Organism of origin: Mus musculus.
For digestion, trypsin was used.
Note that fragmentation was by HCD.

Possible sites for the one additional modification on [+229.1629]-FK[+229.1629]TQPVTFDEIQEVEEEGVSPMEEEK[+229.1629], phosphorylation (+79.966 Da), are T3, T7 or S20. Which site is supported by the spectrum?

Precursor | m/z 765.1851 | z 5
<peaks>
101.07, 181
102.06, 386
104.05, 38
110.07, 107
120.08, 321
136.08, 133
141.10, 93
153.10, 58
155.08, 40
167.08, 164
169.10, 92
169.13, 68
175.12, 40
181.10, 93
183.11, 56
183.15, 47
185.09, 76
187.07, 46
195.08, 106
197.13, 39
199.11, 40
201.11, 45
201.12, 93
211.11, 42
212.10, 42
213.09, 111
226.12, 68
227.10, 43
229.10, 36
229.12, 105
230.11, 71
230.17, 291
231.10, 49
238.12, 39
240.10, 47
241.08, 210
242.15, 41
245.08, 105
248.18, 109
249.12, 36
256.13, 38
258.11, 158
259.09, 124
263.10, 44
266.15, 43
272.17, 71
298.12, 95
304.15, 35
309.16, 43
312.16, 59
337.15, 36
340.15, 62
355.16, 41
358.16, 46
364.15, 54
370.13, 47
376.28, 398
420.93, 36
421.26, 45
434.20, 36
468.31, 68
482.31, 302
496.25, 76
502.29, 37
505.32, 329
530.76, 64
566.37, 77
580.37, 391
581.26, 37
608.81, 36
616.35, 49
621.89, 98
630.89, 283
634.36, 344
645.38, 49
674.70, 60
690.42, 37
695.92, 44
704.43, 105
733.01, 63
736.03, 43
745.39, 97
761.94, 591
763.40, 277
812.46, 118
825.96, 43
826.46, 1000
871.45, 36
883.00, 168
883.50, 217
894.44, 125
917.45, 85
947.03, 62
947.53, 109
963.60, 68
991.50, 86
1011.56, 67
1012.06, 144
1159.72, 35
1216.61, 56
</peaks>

Answer: S20 ([+229.1629]-FK[+229.1629]TQPVTFDEIQEVEEEGVS[+79.9663]PMEEEK[+229.1629]). Evidence: b7^2 at 630.89, b9^2 at 761.94 and b10^2 at 826.46. Fits S20. Does not fit T7. Agreement with b6^2 at 580.37, b9^2 at 761.94 and b10^2 at 826.46 is found for S20 but not for T3.

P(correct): 0.99
Annotation:
imm Q 101.07
imm E 102.06
imm M 104.05
imm F 120.08
int PV-CO 169.13
int VT-H2O 183.11
int EG 187.07
int PV 197.13
int PM-CO 201.11
int VT 201.12
int EV-H2O 211.11
int TQ-H2O 212.10
int QP 226.12
int PM 229.10
int EV 229.12
int TQ 230.11
cleaved tag 230.17
int EE-CO 231.10
int QE-H2O 240.10
int EE-H2O 241.08
int IQ 242.15
int DE 245.08
int TF 249.12
int QE 258.11
int EE 259.09
int FD 263.10
int DEI-H2O 340.15
int DEI 358.16
int TFD 364.15
y1 376.28
b4^2 482.31
y6^2 496.25
y2 505.32
y7-H3PO4^2 530.76
b6^2 580.37
y9-H3PO4^2 608.81
y3-H2O 616.35
b7-H2O^2 621.89
b7^2 630.89
y3 634.36
b8-NH3^2 695.92
b8^2 704.43
y4-H2O 745.39
b9^2 761.94
y4 763.40
b10^2 826.46
b11^2 883.00
b11^2 iso1 883.50
y5 894.44
b12^2 947.03
b12^2 iso1 947.53
b4 963.60
y6 991.50
b13^2 1011.56
b13^2 iso1 1012.06
b6 1159.72
y9-H3PO4 1216.61